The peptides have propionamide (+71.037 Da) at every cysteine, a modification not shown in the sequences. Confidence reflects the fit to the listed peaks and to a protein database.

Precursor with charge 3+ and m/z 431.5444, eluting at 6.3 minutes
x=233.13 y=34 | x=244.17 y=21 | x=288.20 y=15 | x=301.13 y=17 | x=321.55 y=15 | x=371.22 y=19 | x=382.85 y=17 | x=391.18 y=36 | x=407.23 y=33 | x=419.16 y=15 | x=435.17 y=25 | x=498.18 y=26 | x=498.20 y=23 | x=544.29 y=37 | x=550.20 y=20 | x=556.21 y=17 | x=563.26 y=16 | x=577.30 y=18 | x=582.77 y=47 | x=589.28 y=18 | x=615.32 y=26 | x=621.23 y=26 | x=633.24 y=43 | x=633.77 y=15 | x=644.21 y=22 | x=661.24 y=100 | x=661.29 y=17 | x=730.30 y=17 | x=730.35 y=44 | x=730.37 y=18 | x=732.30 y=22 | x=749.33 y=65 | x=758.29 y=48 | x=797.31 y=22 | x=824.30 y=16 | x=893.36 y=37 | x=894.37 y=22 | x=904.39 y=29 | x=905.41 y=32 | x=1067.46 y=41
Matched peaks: 244.17 is y2 +PK; 407.23 is y3 +Y; 544.29 is y4 +H; 615.32 is y5 +A; 730.35 is y6 +N(+0.98); 904.39 is y7 +C; 1067.46 is y8 +Y; 582.77 is y9(2+) +P; 563.26 is b4; 749.33 is b6 +N(+0.98)A; 732.30 is b6-NH3; 435.17 is PYC internal; 498.18 is CN(+0.98)AH internal; 550.20 is PYCN(+0.98) internal; 621.23 is PYCN(+0.98)A internal; 758.29 is PYCN(+0.98)AH internal
Putative peptide: KPYCN(+0.98)AHYPK, high, 99%
Elemental formula: C59H85N15O16S
Backbone bonds with an ion: 8 of 9
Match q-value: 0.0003
Neutral mass: 1291.611 Da

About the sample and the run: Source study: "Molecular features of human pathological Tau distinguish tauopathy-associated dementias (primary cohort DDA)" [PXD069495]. The sample material stems from Homo sapiens. Experimental condition: material: cerebral cortex; clinical group: Alzheimer disease; extract: sarkosyl-insoluble fraction. The peptides result from digestion with trypsin. Which instrument? timsTOF Pro.